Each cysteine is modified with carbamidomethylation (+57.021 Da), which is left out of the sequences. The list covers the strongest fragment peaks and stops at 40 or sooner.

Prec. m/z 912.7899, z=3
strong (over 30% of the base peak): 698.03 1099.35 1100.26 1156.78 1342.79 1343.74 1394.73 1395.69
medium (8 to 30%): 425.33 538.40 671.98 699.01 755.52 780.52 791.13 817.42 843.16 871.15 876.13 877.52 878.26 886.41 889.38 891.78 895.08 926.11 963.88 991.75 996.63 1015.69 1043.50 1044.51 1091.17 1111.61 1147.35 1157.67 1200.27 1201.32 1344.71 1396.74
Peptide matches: {"KLSELALCAGLGEPWDSEEILSYR": "90%"}
Modified residues: only the fixed ones
Elemental formula: C121H190N30O40S
Theoretical neutral mass: 2735.3476 Da
Error: +0.1 ppm
Bonds covered: 10 of 23
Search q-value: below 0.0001
Assignments: 425.33 (y3) | 538.40 (y4) | 780.52 (y6) | 996.63 (y8) | 1111.61 (y9) | 1394.73 (y11) | 698.03 (y11^2) | 791.13 (y13^2) | 876.13 (y15^2) | 991.75 (y17^2) | 755.52 (b7) | 1342.79 (b13) | 671.98 (b13^2) | 871.15 (b16^2) | 1200.27 (b22^2) | 1091.17 (b20-18^2) | 1015.69 (a10) | 1043.50 (b19^2 or b10) | 1156.78 (b21^2 or b11) | 1343.74 (b13+i)

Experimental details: The sample was obtained from Eubacterium limosum. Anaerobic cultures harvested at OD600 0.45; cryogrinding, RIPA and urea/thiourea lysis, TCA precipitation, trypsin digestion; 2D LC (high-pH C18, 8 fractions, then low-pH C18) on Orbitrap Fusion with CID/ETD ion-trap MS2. Recorded for this sample: strain: ATCC 8486; material: cells; medium: defined medium with 50 mM proline betaine; treatment: growth substrate proline betaine. Digest: trypsin. The peptides were measured on Orbitrap Fusion. Fragment m/z values are accurate only to about 0.5.